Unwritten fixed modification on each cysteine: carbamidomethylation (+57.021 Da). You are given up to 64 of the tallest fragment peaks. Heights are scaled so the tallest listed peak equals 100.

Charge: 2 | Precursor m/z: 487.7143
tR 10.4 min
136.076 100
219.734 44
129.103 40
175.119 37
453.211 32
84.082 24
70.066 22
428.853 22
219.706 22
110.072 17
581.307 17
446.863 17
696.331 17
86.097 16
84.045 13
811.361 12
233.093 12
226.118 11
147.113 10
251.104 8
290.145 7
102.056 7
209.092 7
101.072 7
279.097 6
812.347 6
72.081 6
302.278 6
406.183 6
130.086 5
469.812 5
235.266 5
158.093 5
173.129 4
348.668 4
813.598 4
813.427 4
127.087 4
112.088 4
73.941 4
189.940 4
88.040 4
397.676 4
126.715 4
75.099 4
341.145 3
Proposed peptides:
#1 YDDKYDR, 99%
Modifications: none
Formula: C42H59N11O16
Calculated monoisotopic mass: 973.4141 Da
Mass error: -0.1 ppm
Explained intensity: 46%
Bonds covered: 6 of 6
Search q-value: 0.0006
Protein: Zinc finger Ran-binding domain-containing protein 2 (PF3D7_0408300, Q9U0K3)
Measured neutral mass: 973.414 Da
Order not shown by the fragments: none
Annotation: 175.119 [y1], 290.145 [y2], 453.211 [y3], 581.307 [y4], 696.331 [y5], 348.668 [y5++], 811.361 [y6], 406.183 [y6++], 279.097 [b2], 158.093 [y1-NH3], 397.676 [y6-NH3++], 251.104 [a2], 84.082 [imm. K-NH3], 88.040 [imm. D], 112.088 [imm. R-NH3], 136.076 [imm. Y]

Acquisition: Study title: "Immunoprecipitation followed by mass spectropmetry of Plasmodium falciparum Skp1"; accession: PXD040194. The sample material stems from Plasmodium falciparum 3D7. Cleaved with trypsin. Acquisition details: instrument Q Exactive HF, fragmentation HCD.